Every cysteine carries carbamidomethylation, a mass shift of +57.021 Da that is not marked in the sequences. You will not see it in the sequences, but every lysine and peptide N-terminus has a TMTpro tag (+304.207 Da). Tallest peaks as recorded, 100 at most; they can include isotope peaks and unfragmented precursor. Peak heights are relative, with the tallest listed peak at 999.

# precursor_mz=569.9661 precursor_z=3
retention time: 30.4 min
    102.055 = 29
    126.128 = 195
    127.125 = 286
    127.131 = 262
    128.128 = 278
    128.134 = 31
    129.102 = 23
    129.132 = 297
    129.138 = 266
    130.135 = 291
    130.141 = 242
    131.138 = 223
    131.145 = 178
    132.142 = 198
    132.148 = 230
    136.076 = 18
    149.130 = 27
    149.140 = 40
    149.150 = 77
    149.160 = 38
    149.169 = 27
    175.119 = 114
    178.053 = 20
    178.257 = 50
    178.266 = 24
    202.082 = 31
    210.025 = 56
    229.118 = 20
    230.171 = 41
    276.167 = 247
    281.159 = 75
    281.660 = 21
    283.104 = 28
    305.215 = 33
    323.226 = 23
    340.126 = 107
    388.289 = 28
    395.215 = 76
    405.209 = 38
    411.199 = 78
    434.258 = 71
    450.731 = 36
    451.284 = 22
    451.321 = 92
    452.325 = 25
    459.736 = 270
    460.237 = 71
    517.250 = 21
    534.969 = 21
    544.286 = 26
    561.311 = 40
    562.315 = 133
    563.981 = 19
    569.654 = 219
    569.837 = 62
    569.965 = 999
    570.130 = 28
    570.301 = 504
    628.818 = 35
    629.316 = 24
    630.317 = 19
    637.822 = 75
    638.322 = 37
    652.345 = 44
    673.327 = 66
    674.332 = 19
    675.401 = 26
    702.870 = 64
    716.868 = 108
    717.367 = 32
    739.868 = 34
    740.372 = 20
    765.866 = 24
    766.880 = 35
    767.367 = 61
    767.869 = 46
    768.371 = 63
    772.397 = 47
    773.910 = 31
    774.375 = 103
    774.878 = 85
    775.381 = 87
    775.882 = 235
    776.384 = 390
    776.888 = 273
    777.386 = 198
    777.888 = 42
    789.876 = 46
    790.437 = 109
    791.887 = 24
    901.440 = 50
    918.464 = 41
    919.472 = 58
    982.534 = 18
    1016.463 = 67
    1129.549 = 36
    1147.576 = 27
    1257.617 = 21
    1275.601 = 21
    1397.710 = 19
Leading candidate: EQLDEVERETR - very strong
Formula: C64[13C]7H119N19[15N]2O27
Mass error: +0.3 ppm
Backbone bonds with an ion: 9 of 10
From protein: Intersectin-1 (Itsn1, Q9Z0R4)
Stretches of unproven order: V6-E7
Annotation:
- 102.06: imm. E
- 126.13: reporter
- 127.13: reporter
- 127.13: reporter
- 128.13: reporter
- 128.13: reporter
- 129.13: reporter
- 129.14: reporter
- 130.14: reporter
- 130.14: reporter
- 131.14: reporter
- 131.15: reporter
- 132.14: reporter
- 132.15: reporter
- 175.12: y1
- 229.12: internal-LD
- 276.17: y2
- 281.16: y4^2+
- 281.66: y4^2+ isotope
- 305.22: intact tag
- 395.22: y6^2+
- 405.21: y3
- 434.26: b1
- 450.73: y7-H2O^2+
- 459.74: y7^2+
- 460.24: y7^2+ isotope
- 517.25: y8^2+
- 544.29: y4-NH3
- 561.31: y4
- 562.32: b2
- 569.97: parent^3+
- 570.30: parent^3+ isotope
- 628.82: y10-H2O^2+
- 629.32: y10-H2O^2+ isotope
- 637.82: y10^2+
- 638.32: y10^2+ isotope
- 652.35: b8^2+
- 673.33: y5-NH3
- 674.33: y5-NH3 isotope
- 675.40: b3
- 716.87: b9^2+
- 717.37: b9^2+ isotope
- 772.40: y6-NH3
- 901.44: y7-NH3
- 918.46: y7
- 919.47: b5
- 1016.46: y8-NH3
- 1147.58: b7
- 1257.62: y10-NH3

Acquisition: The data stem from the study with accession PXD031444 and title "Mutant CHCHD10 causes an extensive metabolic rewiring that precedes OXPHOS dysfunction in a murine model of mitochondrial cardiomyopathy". Sample: Mus musculus. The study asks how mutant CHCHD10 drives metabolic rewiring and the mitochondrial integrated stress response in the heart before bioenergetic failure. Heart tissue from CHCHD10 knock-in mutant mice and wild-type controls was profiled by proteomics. Experimental condition: material: heart. Protein cleavage by trypsin. Which instrument and fragmentation? Orbitrap Fusion Lumos and HCD.